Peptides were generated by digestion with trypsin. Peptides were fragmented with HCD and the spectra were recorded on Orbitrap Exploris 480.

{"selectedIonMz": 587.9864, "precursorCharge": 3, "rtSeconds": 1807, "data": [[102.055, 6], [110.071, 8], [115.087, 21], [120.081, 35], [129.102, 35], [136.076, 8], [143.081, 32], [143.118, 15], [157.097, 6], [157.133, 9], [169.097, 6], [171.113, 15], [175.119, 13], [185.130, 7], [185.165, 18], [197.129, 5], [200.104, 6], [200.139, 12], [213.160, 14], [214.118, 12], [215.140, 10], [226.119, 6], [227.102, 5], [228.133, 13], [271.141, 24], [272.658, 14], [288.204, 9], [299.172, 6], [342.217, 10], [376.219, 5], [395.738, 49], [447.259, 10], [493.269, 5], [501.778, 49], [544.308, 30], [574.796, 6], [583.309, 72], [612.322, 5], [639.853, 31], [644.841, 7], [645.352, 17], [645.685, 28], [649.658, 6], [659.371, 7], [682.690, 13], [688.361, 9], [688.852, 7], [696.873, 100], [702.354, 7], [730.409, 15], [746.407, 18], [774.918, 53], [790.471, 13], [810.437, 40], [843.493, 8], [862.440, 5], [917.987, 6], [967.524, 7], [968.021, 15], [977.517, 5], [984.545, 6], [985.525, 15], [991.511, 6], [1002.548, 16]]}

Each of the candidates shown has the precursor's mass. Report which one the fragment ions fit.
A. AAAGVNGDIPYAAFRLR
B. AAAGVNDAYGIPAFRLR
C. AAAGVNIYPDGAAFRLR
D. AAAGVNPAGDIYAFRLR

AAAGVNIYPDGAAFRLR, listed as C. Matched b and y ions by option: 10 for A, 10 for B, 15 for C and 10 for D.

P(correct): 99%
Peak labels:
  115.09 a2
  120.08 imm(F)
  129.10 int(GV-CO)
  136.08 imm(Y)
  143.08 b2
  157.10 int(GV)
  175.12 y1
  200.10 int(AAG)
  200.14 int(NI-CO)
  214.12 b3
  228.13 int(NI)
  271.14 b4
  288.20 y2
  299.17 int(AAGV)
  395.74 y7 2+
  493.27 y9-NH3 2+
  501.78 y9 2+
  574.80 y10-NH3 2+
  583.31 y10 2+
  639.85 y11 2+
  688.36 y12-NH3 2+
  696.87 y12 2+
  746.41 y13 2+
  774.92 y14 2+
  790.47 y7
  810.44 y15 2+
  984.55 y9-H2O
  985.53 y9-NH3
  1002.55 y9
Probably co-isolated: VLTPEEAASLIKHGHHIGLSGFTPAGTAK [z=5] - b2 213.16, y4 376.22, y5 447.26, y6 544.31, y7 645.35